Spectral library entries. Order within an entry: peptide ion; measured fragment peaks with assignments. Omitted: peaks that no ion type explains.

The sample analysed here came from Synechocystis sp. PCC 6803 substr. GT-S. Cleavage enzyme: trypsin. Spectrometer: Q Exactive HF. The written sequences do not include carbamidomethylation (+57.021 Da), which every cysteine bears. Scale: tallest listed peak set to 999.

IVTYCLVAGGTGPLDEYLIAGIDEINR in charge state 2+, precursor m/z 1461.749
274.121(33) internal CL
289.162(199) y2
296.198(36) b3-H2O
314.207(40) b3
373.190(81) internal CLV
402.247(122) y3
425.148(78) internal TYC
437.184(45) internal YCL
531.289(230) y4
536.249(68) internal YCLV
538.235(109) internal TYCL
609.308(34) a5
619.291(190) b5-H2O
637.300(270) b5
646.314(361) y5
722.386(97) a6
732.375(193) b6-H2O
750.384(233) b6
759.401(40) y6
816.420(659) y7
831.448(119) b7-H2O
849.448(195) b7
887.458(999) y8
902.483(93) b8-H2O
920.488(151) b8
977.511(33) b9
1000.540(413) y9
1113.619(186) y10
1117.574(78) b11-H2O
1135.584(42) b11
1276.691(127) y11
1405.732(206) y12
1520.761(148) y13
1730.892(326) y15
1787.920(540) y16
1888.964(250) y17
1945.989(381) y18
1985.014(74) y19-H2O
1985.986(104) y19-NH3
2003.020(903) y19
2056.028(68) y20-H2O
2074.059(731) y20
2156.061(35) y21-NH3
2173.103(224) y21
2286.204(41) y22
Est. probability: 99%

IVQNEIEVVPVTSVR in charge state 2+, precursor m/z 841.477
175.119(55) y1
185.165(139) a2
213.160(105) b2
226.081(40) internal NE-H2O
228.135(43) internal VQ
243.109(102) internal QN
243.134(60) internal EI
244.092(42) internal NE
341.218(169) b3
354.139(31) internal QNE-H2O
357.177(96) internal NEI
361.220(50) y3
372.151(142) internal QNE
455.258(51) b4
462.266(57) y4
471.220(66) internal VQNE
485.235(67) internal QNEI
486.223(36) internal NEIE
556.311(41) a5
567.278(119) b5-NH3
584.304(282) b5
658.388(999) y6
680.366(54) b6-NH3
726.398(112) y13-H2O++
757.457(471) y7
809.400(42) b7-NH3
826.432(68) b7
856.524(349) y8
908.469(41) b8-NH3
925.500(63) b8
985.568(749) y9
1024.574(34) b9
1098.652(498) y10
1209.693(33) y11-H2O
1227.694(137) y11
1341.739(254) y12
1452.771(48) y13-NH3
1469.804(49) y13
Est. probability: 99%

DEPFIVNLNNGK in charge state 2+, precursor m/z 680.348
102.054(27) imm. E
120.081(64) imm. F
129.102(32) y1-H2O
147.113(41) y1
204.134(65) y2
217.082(301) a2
217.133(461) internal PF-CO
245.077(267) b2
245.128(738) internal PF
318.177(88) y3
342.129(163) b3
358.212(294) internal PFI
415.190(52) y4-NH3
432.219(191) y4
457.281(85) internal PFIV
461.202(70) a4
471.185(39) b4-H2O
489.197(151) b4
528.274(29) y5-NH3
545.304(141) y5
549.802(47) y10-NH3++
558.313(999) y10++
574.284(34) a5
602.281(70) b5
642.319(56) y6-NH3
659.346(460) y6
758.414(853) y7
854.475(42) y8-NH3
871.498(620) y8
1018.566(242) y9
1098.590(33) y10-NH3
1115.620(232) y10
Est. probability: 99%

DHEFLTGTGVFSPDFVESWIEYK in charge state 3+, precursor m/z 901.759
207.113(66) internal FS-CO
213.087(268) internal PD
235.108(105) internal FS
253.093(154) b2
300.118(101) internal SPD
310.176(271) y2
332.162(53) internal FSP
360.155(241) internal PDF
382.135(160) b3
421.208(116) y3-H2O
439.219(234) y3
442.203(85) b8-H2O++
447.187(61) internal FSPD
459.225(90) internal PDFV
470.711(254) b9-H2O++
479.717(73) b9++
520.248(56) b10-H2O++
552.305(139) y4
588.266(109) internal PDFVE
614.298(55) a5
642.287(292) b5
646.296(114) b12++
675.300(62) internal PDFVES
706.840(541) y11++
725.320(123) b6-H2O
738.384(124) y5
743.334(198) b6
750.356(147) y12++
782.349(71) b7-H2O
814.887(50) y13-H2O++
825.414(373) y6
883.393(102) b8-H2O
936.449(58) y7-H2O
940.417(316) b9-H2O
954.456(616) y7
958.425(648) b9
1029.494(124) a10
1039.482(101) b10-H2O
1053.525(369) y8
1057.494(812) b10
1200.594(252) y9
1204.565(279) b11
1273.576(183) b12-H2O
1291.594(235) b12
1315.625(201) y10
1412.674(999) y11
1499.708(362) y12
1503.676(63) b14
1646.777(235) y13
Est. probability: 99%

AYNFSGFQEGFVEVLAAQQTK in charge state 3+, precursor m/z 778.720
185.127(118) internal LA
201.123(110) internal VE-CO
207.113(177) a2
229.118(217) internal VE
235.107(142) b2
248.160(43) y2
256.165(50) internal LAA
315.130(35) internal QEG
349.150(249) b3
358.209(52) y3-H2O
359.194(39) y3-NH3
376.218(116) y3
468.223(32) a4
487.253(101) y4-NH3
496.220(44) b4
504.278(189) y4
558.284(41) y5-NH3
575.314(639) y5
646.351(999) y6
759.437(670) y7
770.315(37) b7-NH3
787.342(43) b7
858.504(309) y8
915.409(49) b8
987.547(407) y9
1044.444(36) b9
1084.441(44) b10-NH3
1086.615(156) y10
1101.468(94) b10
1231.510(82) b11-NH3
1233.688(32) y11
1248.540(153) b11
1290.717(37) y12
1476.646(136) b13
1477.653(140) b13 13C
1575.703(32) b14
Est. probability: 99%

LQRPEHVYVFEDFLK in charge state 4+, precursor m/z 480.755
136.076(431) imm. Y
147.113(79) y1
260.196(73) y2
304.161(999) b5-NH3++
381.206(219) b6++
392.145(55) internal FED
407.266(67) y3
430.741(349) b7++
512.273(436) b8++
522.291(151) y4
561.807(241) b9++
633.323(79) y5-H2O
651.334(137) y5
761.405(130) b6
798.404(104) y6
860.469(61) b7
Est. probability: 99%